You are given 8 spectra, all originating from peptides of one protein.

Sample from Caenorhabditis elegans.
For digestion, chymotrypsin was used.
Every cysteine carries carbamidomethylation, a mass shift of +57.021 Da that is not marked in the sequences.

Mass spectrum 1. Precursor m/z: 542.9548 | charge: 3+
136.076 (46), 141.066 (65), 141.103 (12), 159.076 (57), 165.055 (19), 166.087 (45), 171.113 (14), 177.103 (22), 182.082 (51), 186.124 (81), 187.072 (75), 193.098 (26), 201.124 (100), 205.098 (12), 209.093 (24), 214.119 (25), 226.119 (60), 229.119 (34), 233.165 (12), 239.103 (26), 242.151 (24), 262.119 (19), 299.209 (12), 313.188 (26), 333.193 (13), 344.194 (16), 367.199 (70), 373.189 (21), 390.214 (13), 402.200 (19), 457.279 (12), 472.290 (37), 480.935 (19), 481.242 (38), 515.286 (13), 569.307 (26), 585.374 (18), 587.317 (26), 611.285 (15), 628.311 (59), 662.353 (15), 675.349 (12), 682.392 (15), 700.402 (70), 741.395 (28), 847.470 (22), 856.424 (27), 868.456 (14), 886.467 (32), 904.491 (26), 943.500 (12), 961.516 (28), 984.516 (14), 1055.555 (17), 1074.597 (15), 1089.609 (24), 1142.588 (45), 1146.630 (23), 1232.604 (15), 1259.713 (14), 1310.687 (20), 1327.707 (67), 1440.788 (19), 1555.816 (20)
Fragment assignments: {"182.082": "y1", "239.103": "y2", "367.199": "y3", "481.242": "y4", "628.311": "y5", "741.395": "y6", "856.424": "y7", "984.516": "y8", "1055.555": "y9", "1142.588": "y10", "1327.707": "y12", "1440.788": "y13", "480.935": "y13(3+)", "1555.816": "y14", "187.072": "b2", "886.467": "b9", "1146.630": "b11", "611.285": "y5-NH3", "1310.687": "y12-NH3", "868.456": "b9-H2O", "159.076": "a2", "171.113": "int. LG", "186.124": "int. GK", "201.124": "int. DL-CO", "229.119": "int. DL", "262.119": "int. FN", "299.209": "int. LGK", "344.194": "int. GKSA", "390.214": "int. FNK", "402.200": "int. SAKD", "136.076": "Imm-Y"}
Sequence: ADLGKSAKDLFNKGY [0.99]

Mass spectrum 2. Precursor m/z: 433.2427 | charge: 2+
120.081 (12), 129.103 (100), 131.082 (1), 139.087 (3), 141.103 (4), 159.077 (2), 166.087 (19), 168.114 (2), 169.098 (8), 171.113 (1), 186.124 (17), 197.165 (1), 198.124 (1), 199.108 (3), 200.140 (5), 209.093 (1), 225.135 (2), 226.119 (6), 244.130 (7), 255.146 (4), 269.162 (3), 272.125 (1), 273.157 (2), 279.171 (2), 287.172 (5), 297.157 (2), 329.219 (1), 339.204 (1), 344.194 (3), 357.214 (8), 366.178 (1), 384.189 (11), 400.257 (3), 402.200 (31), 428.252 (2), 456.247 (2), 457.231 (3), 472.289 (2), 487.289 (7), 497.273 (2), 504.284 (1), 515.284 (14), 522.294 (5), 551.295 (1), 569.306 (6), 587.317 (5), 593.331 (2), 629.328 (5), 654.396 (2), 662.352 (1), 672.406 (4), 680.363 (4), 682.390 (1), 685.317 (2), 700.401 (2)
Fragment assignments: {"166.087": "y1", "279.171": "y2", "522.294": "y4", "593.331": "y5", "680.363": "y6", "186.124": "b2", "273.157": "b3", "344.194": "b4", "472.289": "b5", "587.317": "b6", "700.401": "b7", "504.284": "y4-H2O", "662.352": "y6-H2O", "168.114": "b2-H2O", "169.098": "b2-NH3", "255.146": "b3-H2O", "569.306": "b6-H2O", "682.390": "b7-H2O", "672.406": "a7", "269.162": "int. KSA-H2O", "287.172": "int. KSA", "357.214": "int. KDL", "402.200": "int. SAKD", "428.252": "int. AKDL", "120.081": "Imm-F"}
Sequence: GKSAKDLF [0.99]

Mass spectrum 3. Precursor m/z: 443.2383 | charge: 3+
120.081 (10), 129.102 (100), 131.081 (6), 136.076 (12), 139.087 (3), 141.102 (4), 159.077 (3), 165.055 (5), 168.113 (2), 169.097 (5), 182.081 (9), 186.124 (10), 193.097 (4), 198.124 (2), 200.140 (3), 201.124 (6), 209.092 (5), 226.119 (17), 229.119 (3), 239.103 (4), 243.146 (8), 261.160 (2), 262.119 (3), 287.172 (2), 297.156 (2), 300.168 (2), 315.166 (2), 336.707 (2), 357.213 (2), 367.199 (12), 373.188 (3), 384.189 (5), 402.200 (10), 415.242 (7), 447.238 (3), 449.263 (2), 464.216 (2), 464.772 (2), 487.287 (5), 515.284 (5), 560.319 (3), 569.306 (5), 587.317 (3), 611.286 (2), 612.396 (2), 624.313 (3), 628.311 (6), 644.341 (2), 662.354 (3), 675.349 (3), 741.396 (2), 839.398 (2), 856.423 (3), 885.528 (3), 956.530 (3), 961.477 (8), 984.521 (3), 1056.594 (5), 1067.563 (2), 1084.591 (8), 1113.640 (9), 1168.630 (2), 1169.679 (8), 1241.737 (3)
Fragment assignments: {"182.081": "y1", "239.103": "y2", "367.199": "y3", "628.311": "y5", "741.396": "y6", "856.423": "y7", "984.521": "y8", "186.124": "b2", "587.317": "b6", "464.216": "y4-NH3", "611.286": "y5-NH3", "839.398": "y7-NH3", "168.113": "b2-H2O", "169.097": "b2-NH3", "569.306": "b6-H2O", "287.172": "int. KSA", "300.168": "int. NKG", "315.166": "int. AKD", "357.213": "int. KDL", "402.200": "int. SAKD", "447.238": "int. FNKG", "120.081": "Imm-F", "136.076": "Imm-Y"}
Sequence: GKSAKDLFNKGY [0.98]

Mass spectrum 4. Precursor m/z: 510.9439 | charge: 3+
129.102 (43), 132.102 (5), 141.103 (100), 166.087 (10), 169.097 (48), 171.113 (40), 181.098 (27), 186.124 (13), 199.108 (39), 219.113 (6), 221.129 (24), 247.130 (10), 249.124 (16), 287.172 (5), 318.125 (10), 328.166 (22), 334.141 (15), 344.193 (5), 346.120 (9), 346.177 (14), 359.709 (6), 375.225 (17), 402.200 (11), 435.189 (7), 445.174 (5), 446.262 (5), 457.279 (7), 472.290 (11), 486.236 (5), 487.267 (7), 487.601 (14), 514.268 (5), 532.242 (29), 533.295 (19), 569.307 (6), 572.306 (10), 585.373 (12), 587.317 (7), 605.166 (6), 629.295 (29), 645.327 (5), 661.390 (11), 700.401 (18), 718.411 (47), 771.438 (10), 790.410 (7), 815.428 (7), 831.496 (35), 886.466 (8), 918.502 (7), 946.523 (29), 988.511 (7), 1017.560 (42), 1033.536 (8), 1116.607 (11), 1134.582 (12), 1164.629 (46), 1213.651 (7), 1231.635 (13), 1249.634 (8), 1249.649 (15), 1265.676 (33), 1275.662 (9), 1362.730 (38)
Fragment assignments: {"132.102": "y1", "247.130": "y2", "375.225": "y3", "446.262": "y4", "533.295": "y5", "661.390": "y6", "718.411": "y7", "359.709": "y7(2+)", "831.496": "y8", "946.523": "y9", "1017.560": "y10", "1164.629": "y11", "1265.676": "y12", "1362.730": "y13", "487.267": "y14(3+)", "169.097": "b2", "514.268": "b5", "700.401": "y7-H2O", "141.103": "a2", "171.113": "int. LG", "181.098": "int. PT-H2O", "186.124": "int. GK", "199.108": "int. PT", "219.113": "int. FA", "221.129": "int. TF-CO", "249.124": "int. TF", "287.172": "int. KSA", "328.166": "int. PTF-H2O", "334.141": "int. FAD", "344.193": "int. GKSA", "346.177": "int. PTF", "402.200": "int. SAKD", "435.189": "int. TFAD", "532.242": "int. PTFAD", "629.295": "int. PPTFAD", "645.327": "int. PTFADL"}
Sequence: APPTFADLGKSAKDL [0.99]

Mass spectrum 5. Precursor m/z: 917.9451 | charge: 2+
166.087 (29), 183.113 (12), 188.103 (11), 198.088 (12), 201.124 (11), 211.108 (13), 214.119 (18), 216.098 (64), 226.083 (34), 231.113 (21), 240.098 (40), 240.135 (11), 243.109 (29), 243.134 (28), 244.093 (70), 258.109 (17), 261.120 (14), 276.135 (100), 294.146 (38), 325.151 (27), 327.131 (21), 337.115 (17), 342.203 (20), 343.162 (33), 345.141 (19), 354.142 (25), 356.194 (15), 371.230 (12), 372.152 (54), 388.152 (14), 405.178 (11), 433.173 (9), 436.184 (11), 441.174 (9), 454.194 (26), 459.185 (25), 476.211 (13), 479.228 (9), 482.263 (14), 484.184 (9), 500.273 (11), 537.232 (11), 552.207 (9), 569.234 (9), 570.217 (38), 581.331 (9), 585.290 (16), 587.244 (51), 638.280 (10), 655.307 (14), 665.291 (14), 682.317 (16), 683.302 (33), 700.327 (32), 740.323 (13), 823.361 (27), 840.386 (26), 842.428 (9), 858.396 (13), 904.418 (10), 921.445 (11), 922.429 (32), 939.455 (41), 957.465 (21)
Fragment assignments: {"166.087": "y1", "294.146": "y2", "537.232": "y4", "216.098": "b2", "345.141": "b3", "459.185": "b4", "587.244": "b5", "700.327": "b6", "858.396": "b8", "957.465": "b9", "276.135": "y2-H2O", "405.178": "y3-H2O", "198.088": "b2-H2O", "327.131": "b3-H2O", "441.174": "b4-H2O", "569.234": "b5-H2O", "570.217": "b5-NH3", "682.317": "b6-H2O", "683.302": "b6-NH3", "740.323": "b7-NH3", "840.386": "b8-H2O", "939.455": "b9-H2O", "188.103": "a2", "325.151": "int. EVN-H2O", "342.203": "int. VIE", "343.162": "int. EVN", "354.142": "int. ENQ-H2O", "356.194": "int. NQL", "371.230": "int. LGTV", "372.152": "int. ENQ"}
Sequence: NTENQLGTVIEVNEQF [0.99]

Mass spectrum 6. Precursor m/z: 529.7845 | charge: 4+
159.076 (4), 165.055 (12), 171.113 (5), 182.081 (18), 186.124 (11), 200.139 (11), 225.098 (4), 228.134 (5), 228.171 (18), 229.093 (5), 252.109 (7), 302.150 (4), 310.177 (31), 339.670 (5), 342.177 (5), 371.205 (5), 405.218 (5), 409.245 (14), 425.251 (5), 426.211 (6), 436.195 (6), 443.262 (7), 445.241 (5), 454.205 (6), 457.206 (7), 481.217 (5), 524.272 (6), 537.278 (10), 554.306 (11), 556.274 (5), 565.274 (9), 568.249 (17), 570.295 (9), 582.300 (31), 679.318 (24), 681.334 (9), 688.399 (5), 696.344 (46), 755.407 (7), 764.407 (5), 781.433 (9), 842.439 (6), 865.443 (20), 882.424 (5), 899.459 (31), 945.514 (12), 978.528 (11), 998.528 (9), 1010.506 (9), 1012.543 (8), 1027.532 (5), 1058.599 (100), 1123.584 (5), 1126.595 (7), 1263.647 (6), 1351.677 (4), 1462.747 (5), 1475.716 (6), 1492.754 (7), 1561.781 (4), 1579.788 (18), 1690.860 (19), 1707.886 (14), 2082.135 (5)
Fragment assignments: {"182.081": "y1", "310.177": "y2", "409.245": "y3", "524.272": "y4", "865.443": "y8", "978.528": "y9", "445.241": "b5", "582.300": "b6", "696.344": "b7", "405.218": "b8(2+)", "1010.506": "b11", "1707.886": "b18", "565.274": "b6-NH3", "679.318": "b7-NH3", "339.670": "b7-H2O(2+)", "1462.747": "b16-NH3", "1690.860": "b18-NH3", "554.306": "a6", "228.134": "int. LGG", "229.093": "int. GGN", "342.177": "int. LGGN"}
Sequence: KSAASHNIGSGKLGGNLDVKY [0.99]

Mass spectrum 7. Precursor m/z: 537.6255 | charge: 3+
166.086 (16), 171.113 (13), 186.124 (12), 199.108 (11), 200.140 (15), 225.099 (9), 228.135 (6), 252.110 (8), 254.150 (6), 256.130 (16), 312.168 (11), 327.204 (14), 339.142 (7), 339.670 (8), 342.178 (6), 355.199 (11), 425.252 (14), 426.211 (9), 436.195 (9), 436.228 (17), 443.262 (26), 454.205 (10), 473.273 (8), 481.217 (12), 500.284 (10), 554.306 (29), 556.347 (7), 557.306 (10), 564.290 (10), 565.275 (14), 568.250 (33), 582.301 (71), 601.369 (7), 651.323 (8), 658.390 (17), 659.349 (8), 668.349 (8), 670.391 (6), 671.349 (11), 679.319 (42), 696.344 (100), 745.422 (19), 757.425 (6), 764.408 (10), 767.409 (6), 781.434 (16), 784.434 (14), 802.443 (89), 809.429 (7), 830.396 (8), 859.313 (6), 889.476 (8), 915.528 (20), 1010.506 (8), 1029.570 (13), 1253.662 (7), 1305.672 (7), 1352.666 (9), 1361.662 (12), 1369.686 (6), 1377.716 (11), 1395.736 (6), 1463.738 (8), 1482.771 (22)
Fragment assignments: {"473.273": "y5", "601.369": "y6", "658.390": "y7", "745.422": "y8", "802.443": "y9", "915.528": "y10", "1029.570": "y11", "1253.662": "y13", "1395.736": "y15", "1482.771": "y16", "582.301": "b6", "696.344": "b7", "809.429": "b8", "1010.506": "b11", "228.135": "y2-H2O", "342.178": "y4-H2O", "784.434": "y9-H2O", "1377.716": "y15-H2O", "199.108": "b2-NH3", "564.290": "b6-H2O", "565.275": "b6-NH3", "679.319": "b7-NH3", "339.670": "b7-H2O(2+)", "554.306": "a6", "668.349": "a7", "781.434": "a8", "171.113": "int. IG", "186.124": "int. GK", "225.099": "int. SH", "252.110": "int. HN", "339.142": "int. SHN"}
Sequence: KSAASHNIGSGKLGGNL [0.99]

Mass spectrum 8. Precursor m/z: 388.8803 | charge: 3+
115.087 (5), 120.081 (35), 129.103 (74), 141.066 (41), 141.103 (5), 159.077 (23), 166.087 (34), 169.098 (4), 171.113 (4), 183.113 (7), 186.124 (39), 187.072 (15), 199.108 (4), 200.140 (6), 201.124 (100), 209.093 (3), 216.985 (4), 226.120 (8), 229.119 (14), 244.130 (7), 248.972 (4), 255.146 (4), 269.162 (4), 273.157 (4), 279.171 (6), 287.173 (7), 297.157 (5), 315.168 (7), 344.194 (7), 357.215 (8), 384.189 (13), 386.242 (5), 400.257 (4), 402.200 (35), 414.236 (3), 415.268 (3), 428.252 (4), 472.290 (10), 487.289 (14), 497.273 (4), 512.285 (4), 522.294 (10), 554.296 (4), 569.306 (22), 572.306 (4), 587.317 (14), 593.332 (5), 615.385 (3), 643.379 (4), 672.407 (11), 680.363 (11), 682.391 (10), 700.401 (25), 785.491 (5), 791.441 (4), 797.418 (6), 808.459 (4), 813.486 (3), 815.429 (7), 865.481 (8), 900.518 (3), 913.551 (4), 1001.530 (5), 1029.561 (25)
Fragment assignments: {"166.087": "y1", "279.171": "y2", "522.294": "y4", "593.332": "y5", "680.363": "y6", "808.459": "y7", "865.481": "y8", "187.072": "b2", "572.306": "b6", "554.296": "b6-H2O", "159.077": "a2", "255.146": "int. GKS-H2O", "269.162": "int. KSA-H2O", "273.157": "int. GKS", "287.173": "int. KSA", "315.168": "int. AKD", "344.194": "int. GKSA", "357.215": "int. KDL", "386.242": "int. LGKS", "402.200": "int. SAKD", "414.236": "int. DLGK", "415.268": "int. KSAK", "428.252": "int. AKDL", "120.081": "Imm-F"}
Sequence: ADLGKSAKDLF [0.99]

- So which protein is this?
  Probable voltage-dependent anion-selective channel (vdac-1, Q21752).

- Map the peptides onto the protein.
  APPTFADLGKSAKDL (2-16), ADLGKSAKDLF (7-17), ADLGKSAKDLFNKGY (7-21), GKSAKDLF (10-17), GKSAKDLFNKGY (10-21), KSAASHNIGSGKLGGNL (43-59), KSAASHNIGSGKLGGNLDVKY (43-63), NTENQLGTVIEVNEQF (77-92).

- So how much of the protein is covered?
  57 of 283 residues covered (20%).